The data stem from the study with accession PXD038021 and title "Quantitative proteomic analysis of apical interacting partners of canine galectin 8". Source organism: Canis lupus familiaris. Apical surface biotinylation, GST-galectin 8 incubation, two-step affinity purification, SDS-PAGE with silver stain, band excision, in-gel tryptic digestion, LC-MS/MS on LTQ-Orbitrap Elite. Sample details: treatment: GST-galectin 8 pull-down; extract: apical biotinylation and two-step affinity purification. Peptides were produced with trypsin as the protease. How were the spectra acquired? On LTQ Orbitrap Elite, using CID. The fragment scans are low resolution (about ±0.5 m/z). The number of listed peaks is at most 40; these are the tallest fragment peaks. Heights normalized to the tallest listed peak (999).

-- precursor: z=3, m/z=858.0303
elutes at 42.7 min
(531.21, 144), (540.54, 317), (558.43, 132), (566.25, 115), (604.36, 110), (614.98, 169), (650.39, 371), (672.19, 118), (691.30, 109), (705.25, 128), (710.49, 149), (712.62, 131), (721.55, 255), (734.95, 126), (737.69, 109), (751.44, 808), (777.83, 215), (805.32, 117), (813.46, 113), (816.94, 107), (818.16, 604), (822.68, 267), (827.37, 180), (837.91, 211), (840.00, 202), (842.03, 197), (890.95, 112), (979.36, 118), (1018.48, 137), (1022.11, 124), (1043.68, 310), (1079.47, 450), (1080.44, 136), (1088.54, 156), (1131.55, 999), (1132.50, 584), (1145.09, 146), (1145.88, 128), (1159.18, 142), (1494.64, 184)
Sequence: GLLDSEDC[+57.0215]KLPC[+47.9847]NPC[+57.0215]ATTNAC[+57.0215]GK
Estimated probability: 0.40
Measured neutral mass: 2571.069 Da
Labelled peaks: [(540.54, "y10 2+"), (566.25, "b10 2+"), (650.39, "y6"), (721.55, "y13 2+"), (751.44, "y7"), (777.83, "y14 2+"), (805.32, "y8-NH3"), (842.03, "y15 2+"), (979.36, "y17 2+"), (1018.48, "b9"), (1043.68, "y18 2+"), (1079.47, "y10"), (1080.44, "y10 M+1"), (1131.55, "b10"), (1132.50, "b10 M+1"), (1145.09, "y20 2+")]